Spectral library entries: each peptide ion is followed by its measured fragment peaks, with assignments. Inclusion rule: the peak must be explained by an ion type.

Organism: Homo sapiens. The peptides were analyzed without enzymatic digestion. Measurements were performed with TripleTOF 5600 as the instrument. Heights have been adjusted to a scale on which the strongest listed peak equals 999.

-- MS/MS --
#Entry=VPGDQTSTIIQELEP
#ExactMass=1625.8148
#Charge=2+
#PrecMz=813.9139
[116.072,128] y1
[369.183,143] b4
[371.193,262] internal IQE
[598.280,175] b6
[768.354,255] b8-18
[786.369,143] b8
[881.434,296] b9-18
[899.440,994] b9
[994.525,124] b10-18
[1012.526,999] b10
[1122.591,162] b11-18
[1140.593,261] b11
[1269.630,545] b12
Confidence: confident, 98%